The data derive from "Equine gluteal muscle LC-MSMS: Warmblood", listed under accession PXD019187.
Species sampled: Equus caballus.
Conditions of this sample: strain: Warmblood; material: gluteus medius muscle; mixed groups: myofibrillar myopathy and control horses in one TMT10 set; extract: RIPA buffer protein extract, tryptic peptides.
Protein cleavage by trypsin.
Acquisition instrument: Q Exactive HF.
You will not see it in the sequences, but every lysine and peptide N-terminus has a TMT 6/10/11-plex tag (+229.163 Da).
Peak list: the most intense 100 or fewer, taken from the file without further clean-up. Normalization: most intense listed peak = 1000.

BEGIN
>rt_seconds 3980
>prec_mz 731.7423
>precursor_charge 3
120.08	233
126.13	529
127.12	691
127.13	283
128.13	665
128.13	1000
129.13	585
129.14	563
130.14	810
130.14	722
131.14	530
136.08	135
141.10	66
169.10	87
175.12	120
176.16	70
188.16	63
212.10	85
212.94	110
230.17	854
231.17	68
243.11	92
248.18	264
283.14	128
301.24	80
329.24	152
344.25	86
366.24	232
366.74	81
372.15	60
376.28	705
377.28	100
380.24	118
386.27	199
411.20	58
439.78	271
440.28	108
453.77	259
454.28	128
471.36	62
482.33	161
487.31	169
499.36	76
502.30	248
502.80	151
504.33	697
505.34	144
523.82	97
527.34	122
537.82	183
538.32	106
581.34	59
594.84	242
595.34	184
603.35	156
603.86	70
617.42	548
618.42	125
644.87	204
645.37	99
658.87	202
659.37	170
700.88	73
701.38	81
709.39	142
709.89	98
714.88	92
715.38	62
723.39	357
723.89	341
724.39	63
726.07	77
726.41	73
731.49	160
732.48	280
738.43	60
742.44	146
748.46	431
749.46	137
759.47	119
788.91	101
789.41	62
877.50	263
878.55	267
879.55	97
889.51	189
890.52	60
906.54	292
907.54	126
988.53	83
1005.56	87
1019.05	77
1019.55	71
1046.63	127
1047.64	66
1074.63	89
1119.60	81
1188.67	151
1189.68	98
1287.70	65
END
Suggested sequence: RIPYFPANQEMLQK
Est. probability: 99%
Modifications: only the fixed ones; Elemental formula: C95[13C]8H163N23[15N]2O25S; Calculated mass: 2192.2182 Da; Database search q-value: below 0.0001; Protein's organism: Equus caballus
Labelled peaks: 120.08: Imm-F; 126.13: reporter ion; 127.12: reporter ion; 127.13: reporter ion; 128.13: reporter ion; 128.13: reporter ion; 129.13: reporter ion; 129.14: reporter ion; 130.14: reporter ion; 130.14: reporter ion; 131.14: reporter ion; 136.08: Imm-Y; 141.10: int PA-CO; 169.10: int PA; 230.17: cleaved tag; 231.17: cleaved tag isotope; 243.11: int NQ; 283.14: int PAN; 372.15: int NQE; 376.28: y1; 377.28: y1 isotope; 380.24: b4^2+; 386.27: b1; 411.20: int PANQ; 453.77: b5^2+; 454.28: b5^2+ isotope; 471.36: a2; 482.33: b2-NH3; 487.31: y2-NH3; 499.36: b2; 502.30: b6^2+; 502.80: b6^2+ isotope; 504.33: y2; 505.34: y2 isotope; 537.82: b7^2+; 538.32: b7^2+ isotope; 594.84: b8^2+; 595.34: b8^2+ isotope; 617.42: y3; 618.42: y3 isotope; 658.87: b9^2+; 659.37: b9^2+ isotope; 714.88: b10-NH3^2+; 715.38: b10-NH3^2+ isotope; 723.39: b10^2+; 723.89: b10^2+ isotope; 724.39: b10^2+ 2nd isotope; 726.07: p-NH3^3+; 726.41: p-NH3^3+ isotope; 731.49: a4; 742.44: b4-NH3; 748.46: y4; 749.46: y4 isotope; 759.47: b4; 788.91: b11^2+; 789.41: b11^2+ isotope; 877.50: y5; 878.55: a5; 879.55: a5 isotope; 889.51: b5-NH3; 890.52: b5-NH3 isotope; 906.54: b5; 907.54: b5 isotope; 988.53: y6-NH3; 1005.56: y6; 1046.63: a7; 1047.64: a7 isotope; 1074.63: b7; 1119.60: y7; 1188.67: b8; 1189.68: b8 isotope; 1287.70: y9